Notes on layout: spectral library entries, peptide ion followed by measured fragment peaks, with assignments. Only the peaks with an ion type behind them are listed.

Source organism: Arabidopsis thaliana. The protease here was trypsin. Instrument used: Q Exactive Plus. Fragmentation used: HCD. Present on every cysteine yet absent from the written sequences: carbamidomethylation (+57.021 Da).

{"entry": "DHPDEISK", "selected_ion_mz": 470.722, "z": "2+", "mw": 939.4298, "mz": [253.09, 129.10, 342.13, 110.07, 688.35, 225.10, 147.11, 130.09, 234.14, 213.09, 235.08, 594.21, 347.23, 216.13, 455.21, 201.12, 102.06, 101.11, 476.27, 185.09, 591.30], "intensity": [100, 72, 58, 48, 44, 27, 27, 24, 19, 18, 16, 11, 10, 9, 9, 7, 6, 6, 6, 5, 5], "label": ["b2", "y1-H2O", "internal PDE", "imm H", "y6", "a2", "y1", "y1-NH3", "y2", "internal PD", "b2-H2O", "b5", "y3", "y2-H2O", "internal PDEI", "internal IS", "imm E", "imm K", "y4", "internal PD-CO", "y5"]}
Reliability: very high

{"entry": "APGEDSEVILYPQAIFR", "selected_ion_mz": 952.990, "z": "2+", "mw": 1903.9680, "mz": [731.42, 399.15, 1120.65, 1007.57, 894.48, 284.12, 1219.72, 141.10, 136.08, 175.12, 615.22, 226.12, 169.10, 155.08, 1435.79, 470.19, 297.16, 1348.76, 355.16, 785.33, 1550.82, 410.24, 714.40, 120.08, 327.17, 486.18, 322.19, 757.33, 1736.89, 431.18, 668.25, 506.31, 877.46, 316.15, 187.07, 435.27, 332.11, 767.32, 898.41, 217.08, 314.10, 539.21, 101.07], "intensity": [100, 77, 71, 69, 67, 42, 35, 33, 27, 27, 24, 21, 20, 20, 18, 17, 15, 14, 14, 13, 12, 11, 11, 10, 10, 10, 9, 9, 8, 8, 8, 7, 6, 6, 6, 6, 5, 5, 5, 5, 5, 5, 5], "label": ["y6", "internal PGED", "y9", "y8", "y7", "internal PGE", "y10", "a2", "imm Y", "y1", "internal PGEDSE", "b3", "b2", "internal PG", "y12", "b5", "internal PQA", "y11", "b4", "b8", "y13", "internal PQAI", "y6-NH3", "imm F", "a4", "internal PGEDS", "y2", "a8", "y15", "internal DSEV", "b7-H2O", "y4", "y7-NH3", "internal SEV", "internal GE", "y3", "internal EDS", "b8-H2O", "b9", "internal SE", "internal EDS-H2O", "b6-H2O", "imm Q"]}
Reliability: very high

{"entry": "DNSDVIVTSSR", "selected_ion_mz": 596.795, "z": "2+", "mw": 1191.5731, "mz": [662.38, 549.30, 175.12, 230.08, 450.23, 761.45, 432.14, 158.09, 213.05, 963.51, 876.47, 212.07, 415.11, 245.13, 202.08], "intensity": [100, 85, 74, 49, 41, 39, 32, 31, 31, 20, 19, 18, 18, 18, 16], "label": ["y6", "y5", "y1", "b2", "y4", "y7", "b4", "y1-NH3", "b2-NH3", "y9", "y8", "b2-H2O", "b4-NH3", "y2-NH3", "a2"]}
Reliability: very high

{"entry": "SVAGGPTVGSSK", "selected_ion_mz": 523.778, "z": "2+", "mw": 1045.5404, "mz": [159.11, 129.10, 187.11, 378.20, 860.45, 147.11, 130.09, 789.40, 143.12, 169.10, 338.19, 732.39, 477.27, 171.11, 101.07, 360.18, 714.38, 129.07, 842.43, 234.15, 201.12], "intensity": [100, 42, 33, 24, 24, 19, 13, 11, 10, 9, 8, 6, 6, 6, 5, 5, 5, 5, 4, 4, 4], "label": ["a2", "y1-H2O", "b2", "y4", "y10", "y1", "y1-NH3", "y9", "internal VA-CO", "b2-H2O", "y7++", "y8", "y5", "internal VA", "internal AG-CO", "y4-H2O", "y8-H2O", "internal AG", "y10-H2O", "y2", "internal TV"]}
Reliability: very high